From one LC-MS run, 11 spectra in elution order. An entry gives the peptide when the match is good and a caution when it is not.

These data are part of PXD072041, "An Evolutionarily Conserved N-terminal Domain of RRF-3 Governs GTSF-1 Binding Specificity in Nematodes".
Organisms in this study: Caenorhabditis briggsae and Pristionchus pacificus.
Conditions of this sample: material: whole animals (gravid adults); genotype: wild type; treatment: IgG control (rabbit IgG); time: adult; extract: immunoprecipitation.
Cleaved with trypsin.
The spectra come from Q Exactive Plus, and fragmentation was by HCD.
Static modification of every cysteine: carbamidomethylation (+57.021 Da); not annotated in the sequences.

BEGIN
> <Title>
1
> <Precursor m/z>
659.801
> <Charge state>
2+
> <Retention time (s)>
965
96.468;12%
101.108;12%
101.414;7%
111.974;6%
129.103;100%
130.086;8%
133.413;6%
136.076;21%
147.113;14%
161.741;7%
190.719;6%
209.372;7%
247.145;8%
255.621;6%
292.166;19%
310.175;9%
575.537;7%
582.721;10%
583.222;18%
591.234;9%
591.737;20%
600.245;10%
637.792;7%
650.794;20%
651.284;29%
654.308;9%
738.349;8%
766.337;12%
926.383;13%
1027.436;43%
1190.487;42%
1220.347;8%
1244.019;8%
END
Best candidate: KYTGSNDENYK
Match confidence: 95%
Modified residues: none; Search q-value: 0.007; Source protein: isocitrate dehydrogenase (NADP(+)) (WBGene00118289, A0A2A6D055); Neutral mass: 1317.587 Da; Stretches of unproven order: G4-D7, E8-N9
Fragment ions: 129.10: y1-H2O, 1027.44: y9, 1190.49: y10, 651.28: p-NH3^2, 136.08: Y immonium, 650.79: p-H2O^2, 292.17: b2, 147.11: y1, 926.38: y8, 101.11: a1, 766.34: b7, 310.18: y2, 130.09: y1-NH3

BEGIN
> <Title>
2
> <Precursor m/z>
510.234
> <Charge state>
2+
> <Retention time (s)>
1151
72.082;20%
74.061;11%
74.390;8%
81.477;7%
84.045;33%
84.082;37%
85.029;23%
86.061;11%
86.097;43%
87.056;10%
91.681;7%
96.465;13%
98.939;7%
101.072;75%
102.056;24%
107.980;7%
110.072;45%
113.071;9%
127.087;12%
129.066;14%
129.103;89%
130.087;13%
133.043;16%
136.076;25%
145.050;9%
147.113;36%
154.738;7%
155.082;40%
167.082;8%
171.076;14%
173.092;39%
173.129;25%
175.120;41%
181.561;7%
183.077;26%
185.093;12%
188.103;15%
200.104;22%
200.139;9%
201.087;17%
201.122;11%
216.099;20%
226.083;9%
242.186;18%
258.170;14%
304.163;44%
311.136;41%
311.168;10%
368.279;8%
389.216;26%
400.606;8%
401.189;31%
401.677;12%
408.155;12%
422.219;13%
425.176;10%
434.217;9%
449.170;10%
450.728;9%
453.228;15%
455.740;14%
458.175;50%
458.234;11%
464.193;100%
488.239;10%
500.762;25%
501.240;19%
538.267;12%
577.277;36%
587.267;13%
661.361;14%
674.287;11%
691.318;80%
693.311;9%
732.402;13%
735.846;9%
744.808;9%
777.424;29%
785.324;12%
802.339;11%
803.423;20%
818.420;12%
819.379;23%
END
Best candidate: EAQNICER
Match confidence: 95%
Modified residues: only the fixed ones; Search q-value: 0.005; Source protein: AP complex subunit beta (WBGene00091984, A0A2A6BQS7); Neutral mass: 1018.453 Da; Stretches of unproven order: E1-A2
Fragment ions: 464.19: y3, 691.32: y5, 101.07: Q immonium, 304.16: y2, 86.10: L/I immonium, 175.12: y1, 311.14: b3-H2O, 173.09: a2, 577.28: y4, 84.05: E-H2O immonium, 401.19: y6-H2O^2, 183.08: b2-H2O, 102.06: a1, 819.38: y6, 201.09: b2, 133.04: C(cam) immonium, 401.68: y6-NH3^2, 538.27: b5-H2O, 674.29: y5-NH3, 425.18: b4-H2O, 87.06: N immonium

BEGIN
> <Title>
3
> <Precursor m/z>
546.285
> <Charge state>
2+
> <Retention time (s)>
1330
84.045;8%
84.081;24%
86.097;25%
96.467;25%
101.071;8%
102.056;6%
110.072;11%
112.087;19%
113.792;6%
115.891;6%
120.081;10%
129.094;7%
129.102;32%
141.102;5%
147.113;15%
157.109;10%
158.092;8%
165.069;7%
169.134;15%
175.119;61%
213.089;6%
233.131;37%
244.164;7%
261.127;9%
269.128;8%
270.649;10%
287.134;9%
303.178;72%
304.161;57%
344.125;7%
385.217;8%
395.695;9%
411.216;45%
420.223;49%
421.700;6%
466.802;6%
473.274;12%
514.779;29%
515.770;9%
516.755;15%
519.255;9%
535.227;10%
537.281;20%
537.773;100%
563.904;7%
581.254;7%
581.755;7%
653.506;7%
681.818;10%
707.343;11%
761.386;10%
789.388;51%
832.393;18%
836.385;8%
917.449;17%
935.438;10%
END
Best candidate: RVEQFEQR
Match confidence: 50%
Neutral mass: 1090.555 Da
Fragment ions: 537.77: p-NH3^2, 303.18: y2, 175.12: y1, 789.39: b6, 537.28: p-H2O^2, 112.09: R-NH3 immonium, 917.45: b7, 707.34: y5, 157.11: y1-H2O, 120.08: F immonium, 101.07: Q immonium, 158.09: y1-NH3, 836.39: y6, 84.05: E-H2O immonium, 385.22: b3, 102.06: E immonium

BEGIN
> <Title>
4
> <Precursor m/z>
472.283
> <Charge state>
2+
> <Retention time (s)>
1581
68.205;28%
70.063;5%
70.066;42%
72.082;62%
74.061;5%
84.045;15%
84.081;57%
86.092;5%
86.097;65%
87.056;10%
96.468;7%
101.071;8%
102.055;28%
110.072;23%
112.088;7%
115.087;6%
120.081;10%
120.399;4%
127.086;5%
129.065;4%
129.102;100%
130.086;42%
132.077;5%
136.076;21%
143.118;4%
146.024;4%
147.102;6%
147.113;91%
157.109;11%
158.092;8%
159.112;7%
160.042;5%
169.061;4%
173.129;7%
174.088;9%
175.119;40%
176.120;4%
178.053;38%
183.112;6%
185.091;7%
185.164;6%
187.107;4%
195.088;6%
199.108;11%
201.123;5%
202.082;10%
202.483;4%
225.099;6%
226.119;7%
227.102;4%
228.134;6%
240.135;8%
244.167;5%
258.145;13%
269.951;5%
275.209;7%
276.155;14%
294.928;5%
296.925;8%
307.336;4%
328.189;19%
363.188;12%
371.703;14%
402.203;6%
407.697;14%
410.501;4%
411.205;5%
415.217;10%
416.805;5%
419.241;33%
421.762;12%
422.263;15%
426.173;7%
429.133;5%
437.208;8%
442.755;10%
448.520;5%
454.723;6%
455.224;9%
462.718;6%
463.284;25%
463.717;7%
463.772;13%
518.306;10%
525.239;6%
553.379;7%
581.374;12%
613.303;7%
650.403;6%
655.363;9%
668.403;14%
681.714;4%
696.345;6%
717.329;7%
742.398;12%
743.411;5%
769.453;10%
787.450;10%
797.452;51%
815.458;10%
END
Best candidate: RPLTLSEK
Match confidence: 25%
Neutral mass: 942.551 Da
Fragment ions: 129.10: y1-H2O, 147.11: y1, 86.10: L/I immonium, 84.08: K-NH3 immonium, 797.45: b7, 130.09: y1-NH3, 70.07: P immonium, 102.06: E immonium, 463.28: p-H2O^2, 84.05: E-H2O immonium, 276.16: y2, 668.40: b6, 258.15: y2-H2O, 463.77: p-NH3^2, 581.37: b5, 363.19: y3, 787.45: y7, 769.45: y7-H2O, 553.38: a5, 112.09: R-NH3 immonium, 650.40: b6-H2O, 74.06: T immonium

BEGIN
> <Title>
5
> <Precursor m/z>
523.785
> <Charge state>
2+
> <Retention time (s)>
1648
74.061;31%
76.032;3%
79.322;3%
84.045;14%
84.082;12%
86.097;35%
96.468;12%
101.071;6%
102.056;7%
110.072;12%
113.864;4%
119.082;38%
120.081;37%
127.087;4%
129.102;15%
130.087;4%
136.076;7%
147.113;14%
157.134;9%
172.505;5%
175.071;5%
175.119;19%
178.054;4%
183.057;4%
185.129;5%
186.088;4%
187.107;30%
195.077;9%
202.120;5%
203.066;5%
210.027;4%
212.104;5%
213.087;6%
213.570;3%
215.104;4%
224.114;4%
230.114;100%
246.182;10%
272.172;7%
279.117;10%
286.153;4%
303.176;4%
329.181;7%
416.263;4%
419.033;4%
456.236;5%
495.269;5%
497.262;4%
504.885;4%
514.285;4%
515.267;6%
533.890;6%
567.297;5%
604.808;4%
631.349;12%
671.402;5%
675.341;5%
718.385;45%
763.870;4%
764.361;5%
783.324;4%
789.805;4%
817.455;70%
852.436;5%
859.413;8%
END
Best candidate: TQVSNTLQR
Match confidence: 85%
Modified residues: none; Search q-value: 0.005; Source protein: Sfxn-2 (WBGene00095197, A0A2A6CUF9); Neutral mass: 1045.555 Da; Stretches of unproven order: T1-Q2, N5-T6
Fragment ions: 230.11: b2, 817.46: y7, 718.39: y6, 86.10: L/I immonium, 74.06: a1, 187.11: int(VS), 175.12: y1, 84.05: Q-NH3 immonium, 631.35: y5, 329.18: b3, 101.07: Q immonium, 213.09: b2-NH3, 515.27: p-NH3^2, 212.10: b2-H2O, 202.12: a2, 303.18: y2, 286.15: y2-NH3, 416.26: y3

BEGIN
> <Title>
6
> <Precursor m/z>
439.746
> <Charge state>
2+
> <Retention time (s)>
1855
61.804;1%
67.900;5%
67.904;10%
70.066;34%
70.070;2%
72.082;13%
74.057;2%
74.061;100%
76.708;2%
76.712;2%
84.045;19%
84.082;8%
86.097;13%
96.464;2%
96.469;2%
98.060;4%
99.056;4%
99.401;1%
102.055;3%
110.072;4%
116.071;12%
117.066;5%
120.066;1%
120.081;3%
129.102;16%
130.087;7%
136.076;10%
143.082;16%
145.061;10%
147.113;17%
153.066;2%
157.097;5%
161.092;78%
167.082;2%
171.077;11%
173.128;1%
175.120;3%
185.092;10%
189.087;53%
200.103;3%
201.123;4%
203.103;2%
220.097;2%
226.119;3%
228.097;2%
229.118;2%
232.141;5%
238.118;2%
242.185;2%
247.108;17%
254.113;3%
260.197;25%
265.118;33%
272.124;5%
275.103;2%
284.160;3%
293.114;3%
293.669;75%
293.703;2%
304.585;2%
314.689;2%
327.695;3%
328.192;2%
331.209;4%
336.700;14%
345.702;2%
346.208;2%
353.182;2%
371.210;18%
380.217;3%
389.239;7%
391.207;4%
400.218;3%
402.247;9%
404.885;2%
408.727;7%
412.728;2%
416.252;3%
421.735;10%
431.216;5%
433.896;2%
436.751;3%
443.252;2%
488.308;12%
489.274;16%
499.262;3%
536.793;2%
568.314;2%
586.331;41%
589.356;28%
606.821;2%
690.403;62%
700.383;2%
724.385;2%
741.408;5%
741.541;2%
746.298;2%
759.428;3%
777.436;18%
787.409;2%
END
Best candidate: TSIETSLK
Match confidence: 55%
Neutral mass: 877.477 Da
Fragment ions: 74.06: a1, 161.09: a2, 690.40: y6, 189.09: b2, 260.20: y2, 84.05: E-H2O immonium, 777.44: y7, 147.11: y1, 129.10: y1-H2O, 336.70: y6-H2O^2, 86.10: L/I immonium, 171.08: b2-H2O, 84.08: K-NH3 immonium, 130.09: y1-NH3, 431.22: b4, 201.12: int(SI), 380.22: y7-H2O^2, 284.16: b3-H2O, 102.06: E immonium, 759.43: y7-H2O, 242.19: y2-H2O, 345.70: y6^2, 173.13: int(SI-CO)

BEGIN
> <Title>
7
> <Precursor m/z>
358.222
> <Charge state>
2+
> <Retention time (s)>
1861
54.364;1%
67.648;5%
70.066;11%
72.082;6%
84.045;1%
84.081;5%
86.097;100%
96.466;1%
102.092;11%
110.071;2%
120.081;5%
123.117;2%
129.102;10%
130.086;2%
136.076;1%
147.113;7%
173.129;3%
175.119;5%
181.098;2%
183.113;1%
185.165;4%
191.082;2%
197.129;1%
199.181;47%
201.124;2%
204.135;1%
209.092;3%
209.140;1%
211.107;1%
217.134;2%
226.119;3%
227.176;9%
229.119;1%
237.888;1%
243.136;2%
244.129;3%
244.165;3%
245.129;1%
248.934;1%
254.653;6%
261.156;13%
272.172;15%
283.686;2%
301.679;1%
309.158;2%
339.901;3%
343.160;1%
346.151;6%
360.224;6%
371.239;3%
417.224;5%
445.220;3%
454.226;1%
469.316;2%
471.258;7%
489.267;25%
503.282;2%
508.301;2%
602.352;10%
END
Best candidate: ILEGVGK
Match confidence: 55%
Runners-up: LLEGGVK (10%); ILEAAAK (5%)
Different peptides fit this precursor.
Neutral mass: 714.429 Da
Fragment ions, taking the likeliest candidate: 86.10: L/I immonium, 199.18: a2, 489.27: y5, 602.35: y6, 129.10: y1-H2O, 227.18: b2, 471.26: y5-H2O, 147.11: y1, 72.08: V immonium, 360.22: y4, 84.08: K-NH3 immonium, 130.09: y1-NH3, 243.14: int(LE), 343.16: int(EGVG), 301.68: y6^2, 204.14: y2, 84.05: E-H2O immonium

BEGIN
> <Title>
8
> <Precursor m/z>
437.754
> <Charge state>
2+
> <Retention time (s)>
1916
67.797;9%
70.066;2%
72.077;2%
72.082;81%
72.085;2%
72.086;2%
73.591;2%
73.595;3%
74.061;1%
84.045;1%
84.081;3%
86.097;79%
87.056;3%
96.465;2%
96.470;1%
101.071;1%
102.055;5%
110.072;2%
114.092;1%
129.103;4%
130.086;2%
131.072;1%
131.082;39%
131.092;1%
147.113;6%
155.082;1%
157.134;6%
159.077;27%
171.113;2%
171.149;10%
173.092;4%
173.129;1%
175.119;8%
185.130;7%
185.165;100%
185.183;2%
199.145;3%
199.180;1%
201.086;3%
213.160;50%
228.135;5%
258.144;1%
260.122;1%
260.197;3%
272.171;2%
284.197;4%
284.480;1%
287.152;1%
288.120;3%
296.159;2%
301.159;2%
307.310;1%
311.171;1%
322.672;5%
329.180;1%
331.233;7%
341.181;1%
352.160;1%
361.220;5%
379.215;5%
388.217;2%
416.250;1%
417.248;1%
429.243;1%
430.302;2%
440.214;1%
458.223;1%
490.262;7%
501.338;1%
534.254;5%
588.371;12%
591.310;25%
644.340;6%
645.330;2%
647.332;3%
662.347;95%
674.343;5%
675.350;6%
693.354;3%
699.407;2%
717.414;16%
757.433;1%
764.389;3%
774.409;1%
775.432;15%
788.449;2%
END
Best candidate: VLATESVR
Match confidence: 85%
Modified residues: none; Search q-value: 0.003; Source protein: Lam-2 (WBGene00276112, A0A2A6CR85); Neutral mass: 873.493 Da; Stretches of unproven order: S6-V7
Fragment ions: 185.17: a2, 662.35: y6, 72.08: V immonium, 86.10: L/I immonium, 213.16: b2, 591.31: y5, 775.43: y7, 175.12: y1, 490.26: y4, 185.13: int(LA), 157.13: int(LA-CO), 644.34: y6-H2O, 379.22: y7-H2O^2, 102.06: E immonium, 361.22: y3, 322.67: y6-H2O^2, 173.09: int(AT), 284.20: b3, 296.16: y5^2, 388.22: y7^2, 84.05: E-H2O immonium, 429.24: p-NH3^2, 74.06: T immonium, 287.15: y5-H2O^2, 155.08: int(AT-H2O)

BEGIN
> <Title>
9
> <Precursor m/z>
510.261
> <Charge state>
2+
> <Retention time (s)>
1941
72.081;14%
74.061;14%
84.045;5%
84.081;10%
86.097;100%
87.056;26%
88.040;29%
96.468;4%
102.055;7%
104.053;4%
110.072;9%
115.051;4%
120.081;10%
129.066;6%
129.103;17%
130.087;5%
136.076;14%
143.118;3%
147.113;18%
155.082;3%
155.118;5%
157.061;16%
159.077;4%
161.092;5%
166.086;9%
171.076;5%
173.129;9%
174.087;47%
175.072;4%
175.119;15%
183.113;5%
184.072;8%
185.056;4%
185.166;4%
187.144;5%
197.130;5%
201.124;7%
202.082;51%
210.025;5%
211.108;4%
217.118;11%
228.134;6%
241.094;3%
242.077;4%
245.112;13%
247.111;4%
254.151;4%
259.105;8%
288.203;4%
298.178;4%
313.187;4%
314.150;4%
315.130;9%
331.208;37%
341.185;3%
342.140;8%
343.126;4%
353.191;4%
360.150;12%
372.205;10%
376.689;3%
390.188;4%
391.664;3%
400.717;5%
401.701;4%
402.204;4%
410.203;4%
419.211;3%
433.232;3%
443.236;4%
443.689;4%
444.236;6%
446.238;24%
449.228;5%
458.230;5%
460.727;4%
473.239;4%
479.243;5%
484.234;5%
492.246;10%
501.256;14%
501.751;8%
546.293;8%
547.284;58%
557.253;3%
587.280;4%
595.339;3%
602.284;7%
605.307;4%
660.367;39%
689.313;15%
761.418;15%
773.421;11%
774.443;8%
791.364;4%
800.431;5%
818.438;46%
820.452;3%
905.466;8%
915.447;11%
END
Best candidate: NSSAIVDWK
Match confidence: 60%
Neutral mass: 1018.507 Da
Fragment ions: 86.10: L/I immonium, 547.28: y4, 202.08: b2, 174.09: a2, 818.44: y7, 660.37: y5, 88.04: D immonium, 87.06: a1, 147.11: y1, 129.10: y1-H2O, 157.06: int(SS-H2O), 72.08: V immonium, 501.26: p-H2O^2, 360.15: b4, 84.08: K-NH3 immonium, 184.07: b2-H2O, 501.75: p-NH3^2, 342.14: b4-H2O, 905.47: y8, 444.24: y8-H2O^2, 400.72: y7-H2O^2, 130.09: y1-NH3, 800.43: y7-H2O, 175.07: int(SS), 343.13: b4-NH3, 159.08: int(SA), 185.06: b2-NH3, 473.24: b5

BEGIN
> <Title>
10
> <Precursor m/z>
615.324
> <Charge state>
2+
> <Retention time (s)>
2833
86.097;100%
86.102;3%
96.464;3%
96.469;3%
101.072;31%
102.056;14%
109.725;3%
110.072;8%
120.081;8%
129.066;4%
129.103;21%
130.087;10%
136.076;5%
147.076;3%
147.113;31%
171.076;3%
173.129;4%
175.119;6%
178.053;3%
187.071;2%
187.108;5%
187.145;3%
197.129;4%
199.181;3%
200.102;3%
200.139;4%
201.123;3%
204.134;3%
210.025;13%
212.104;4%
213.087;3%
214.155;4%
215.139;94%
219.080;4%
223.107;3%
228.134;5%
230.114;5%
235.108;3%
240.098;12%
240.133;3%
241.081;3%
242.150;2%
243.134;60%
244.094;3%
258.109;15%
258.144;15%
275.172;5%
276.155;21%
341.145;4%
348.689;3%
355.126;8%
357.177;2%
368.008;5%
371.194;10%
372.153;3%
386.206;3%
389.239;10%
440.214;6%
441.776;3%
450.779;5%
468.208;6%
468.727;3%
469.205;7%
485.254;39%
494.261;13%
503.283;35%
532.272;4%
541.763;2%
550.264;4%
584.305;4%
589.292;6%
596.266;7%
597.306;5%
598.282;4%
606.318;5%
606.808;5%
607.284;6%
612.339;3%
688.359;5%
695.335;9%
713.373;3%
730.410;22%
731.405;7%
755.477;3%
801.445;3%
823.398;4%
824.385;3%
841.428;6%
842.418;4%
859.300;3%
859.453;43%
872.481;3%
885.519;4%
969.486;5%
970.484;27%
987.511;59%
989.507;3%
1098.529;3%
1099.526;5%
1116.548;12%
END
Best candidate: LEQENINIEK
Match confidence: 99%
Modified residues: none; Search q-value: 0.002; Source protein: Eukaryotic translation initiation factor 3 subunit A (WBGene00278182, A0A8R1UWG4); Neutral mass: 1228.633 Da; Stretches of unproven order: N5-I6
Fragment ions: 86.10: L/I immonium, 215.14: a2, 243.13: b2, 987.51: y8, 859.45: y7, 485.25: y8-H2O^2, 503.28: y4, 101.07: Q immonium, 147.11: y1, 970.48: y8-NH3, 730.41: y6, 276.16: y2, 129.10: y1-H2O, 258.11: int(EQ), 258.14: y2-H2O, 102.06: E immonium, 494.26: y8^2, 240.10: int(EQ-H2O), 1116.55: y9, 389.24: y3, 371.19: b3, 130.09: y1-NH3, 596.27: b5-H2O, 606.32: p-H2O^2, 228.13: int(NI), 606.81: p-NH3^2, 1099.53: y9-NH3, 230.11: int(EQ-CO), 200.14: int(NI-CO), 842.42: y7-NH3, 823.40: b7-H2O, 550.26: y9-NH3^2, 824.39: b7-NH3, 372.15: int(QEN), 244.09: int(EN), 357.18: int(ENI)

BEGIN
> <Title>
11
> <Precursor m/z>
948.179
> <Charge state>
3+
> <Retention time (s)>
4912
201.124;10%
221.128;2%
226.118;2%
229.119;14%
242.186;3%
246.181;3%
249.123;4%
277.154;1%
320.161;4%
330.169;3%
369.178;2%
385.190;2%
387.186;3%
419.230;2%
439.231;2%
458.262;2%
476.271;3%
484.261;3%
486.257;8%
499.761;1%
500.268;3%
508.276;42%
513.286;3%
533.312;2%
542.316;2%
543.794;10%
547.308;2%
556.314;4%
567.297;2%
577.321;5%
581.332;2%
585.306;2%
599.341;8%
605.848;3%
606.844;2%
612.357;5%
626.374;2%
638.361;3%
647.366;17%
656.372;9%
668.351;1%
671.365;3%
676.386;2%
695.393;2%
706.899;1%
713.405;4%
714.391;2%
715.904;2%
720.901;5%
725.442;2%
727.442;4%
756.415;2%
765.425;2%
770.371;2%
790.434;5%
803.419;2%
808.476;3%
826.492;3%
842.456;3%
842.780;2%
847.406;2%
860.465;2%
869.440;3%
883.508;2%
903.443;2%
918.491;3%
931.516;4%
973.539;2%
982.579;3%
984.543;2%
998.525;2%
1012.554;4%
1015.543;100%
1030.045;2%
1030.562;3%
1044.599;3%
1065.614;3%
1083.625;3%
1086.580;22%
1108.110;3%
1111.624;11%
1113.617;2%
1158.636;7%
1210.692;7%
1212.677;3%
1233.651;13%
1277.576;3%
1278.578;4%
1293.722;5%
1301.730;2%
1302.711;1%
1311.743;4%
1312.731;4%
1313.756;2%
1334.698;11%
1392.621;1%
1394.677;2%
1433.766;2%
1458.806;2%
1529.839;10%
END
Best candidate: no confident match
Neutral mass: 2841.515 Da